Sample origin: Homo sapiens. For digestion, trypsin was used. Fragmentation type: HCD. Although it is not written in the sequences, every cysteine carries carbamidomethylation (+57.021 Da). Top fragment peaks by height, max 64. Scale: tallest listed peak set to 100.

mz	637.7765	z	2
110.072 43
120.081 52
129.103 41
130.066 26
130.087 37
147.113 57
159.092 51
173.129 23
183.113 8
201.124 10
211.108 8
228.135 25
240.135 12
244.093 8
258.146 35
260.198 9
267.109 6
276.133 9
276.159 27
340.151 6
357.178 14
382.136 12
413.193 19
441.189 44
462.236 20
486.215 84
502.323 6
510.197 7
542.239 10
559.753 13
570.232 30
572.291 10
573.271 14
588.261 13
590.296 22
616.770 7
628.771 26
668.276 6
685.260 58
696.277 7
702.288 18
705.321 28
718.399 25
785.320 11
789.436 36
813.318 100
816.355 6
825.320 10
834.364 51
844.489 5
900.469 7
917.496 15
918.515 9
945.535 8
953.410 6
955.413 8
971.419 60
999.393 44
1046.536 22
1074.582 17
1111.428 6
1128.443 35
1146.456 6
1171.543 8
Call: [+42.0106]-GGFHEDQWEK (prob. 99%)
Intensity explained: 74%
Bonds covered: 9 of 9
Organism: Homo sapiens
Neutral mass: 1273.538 Da
Matched peaks:
110.072 → imm(H)
120.081 → imm(F)
129.103 → y(1)-H2O+
130.087 → y(1)-NH3+
147.113 → y(1)+
159.092 → imm(W)
244.093 → int. DQ
258.146 → y(2)-H2O+
267.109 → int. HE
276.133 → a(3)+
276.159 → y(2)+
382.136 → int. HED
413.193 → a(4)+
441.189 → b(4)+
462.236 → y(3)+
486.215 → y(7)++
510.197 → int. HEDQ
542.239 → a(5)+
559.753 → y(8)++
570.232 → b(5)+
573.271 → y(4)-NH3+
588.261 → y(9)++
590.296 → y(4)+
628.771 → precursor-H2O++
685.260 → b(6)+
705.321 → y(5)+
785.320 → a(7)+
813.318 → b(7)+
816.355 → y(6)-H2O+
834.364 → y(6)+
953.410 → y(7)-H2O+
971.419 → y(7)+
999.393 → b(8)+
1128.443 → b(9)+